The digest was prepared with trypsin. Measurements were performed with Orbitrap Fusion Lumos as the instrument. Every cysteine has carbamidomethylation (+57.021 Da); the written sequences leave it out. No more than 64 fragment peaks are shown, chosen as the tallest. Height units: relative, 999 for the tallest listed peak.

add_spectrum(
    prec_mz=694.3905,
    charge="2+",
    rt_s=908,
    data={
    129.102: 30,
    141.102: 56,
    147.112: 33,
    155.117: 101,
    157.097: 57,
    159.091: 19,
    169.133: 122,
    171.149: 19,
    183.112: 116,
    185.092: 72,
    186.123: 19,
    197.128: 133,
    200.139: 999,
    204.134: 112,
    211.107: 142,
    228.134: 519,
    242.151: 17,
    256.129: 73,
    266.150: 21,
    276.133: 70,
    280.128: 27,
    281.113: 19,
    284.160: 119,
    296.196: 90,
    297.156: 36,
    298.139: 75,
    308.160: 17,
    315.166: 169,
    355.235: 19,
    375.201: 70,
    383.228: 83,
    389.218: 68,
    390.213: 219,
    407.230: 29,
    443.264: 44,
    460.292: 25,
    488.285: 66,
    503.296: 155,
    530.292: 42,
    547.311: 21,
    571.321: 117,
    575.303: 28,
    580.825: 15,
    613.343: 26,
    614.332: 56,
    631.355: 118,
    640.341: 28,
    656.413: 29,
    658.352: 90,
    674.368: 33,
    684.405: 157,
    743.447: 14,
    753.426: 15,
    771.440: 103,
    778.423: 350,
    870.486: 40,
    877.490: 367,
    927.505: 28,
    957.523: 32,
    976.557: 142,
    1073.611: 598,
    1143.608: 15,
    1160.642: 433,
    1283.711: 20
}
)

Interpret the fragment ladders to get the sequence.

Taking the precursor at m/z 694.3905 with its charge of 2+, we get a neutral mass of 1386.766 Da.

The y ions, taken from the C-terminus, build up from water plus a proton (19.018):
y1 147.112: +128.094 = K
y2 204.134: +57.022 = G
y3 390.213: +186.079 = W
y4 503.296: +113.083 = L/I
y5 631.355: +128.059 = Q
y6 778.423: +147.068 = F
y7 877.490: +99.067 = V
y8 976.557: +99.067 = V
y9 1073.611: +97.054 = P
y10 1160.642: +87.031 = S
Remaining mass between the last y ion and MH+: 227.13 = a gap that fits A + R, or L/I + N, or Q + V (order open)

b series read N-terminus first; origin at a proton (1.007):
b2 228.134: +227.127 = a gap that fits A + R, or L/I + N, or Q + V (order open)
b3 315.166: +87.032 = S

These singly charged ions give only part of the sequence: (227.127 Da)SPVVFQLWGK. Read L as L or I.

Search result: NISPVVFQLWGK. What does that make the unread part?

- NI: calculated 227.127, observed 227.127
The peptide's calculated mass is 1386.766 Da.

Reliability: confident
Peaks accounted for: a2+ 200.139, y9+ 1073.611, b2+ 228.134, y10+ 1160.642, y7+ 877.490, y6+ 778.423, y3+ 390.213, b3+ 315.166, internal PVVFQL 684.405, y4+ 503.296, y8+ 976.557, b2-NH3+ 211.107, internal PV 197.128, internal PV-CO 169.133, internal SPV 284.160, y5+ 631.355, internal PVVFQ 571.321, y2+ 204.134, internal PVV 296.196, internal SPVV 383.228, b3-NH3+ 298.139, internal SP 185.092, internal FQ 276.133, internal VFQ 375.201, internal FQL 389.218, internal VFQL 488.285, internal SP-CO 157.097, y5-NH3+ 614.332, internal PVVF 443.264, b3-H2O+ 297.156, y1+ 147.112, y1-H2O+ 129.102, internal SPV-H2O 266.150, imm. W 159.091, y2-H2O+ 186.123, internal QL 242.151, y10++ 580.825, y10-NH3+ 1143.608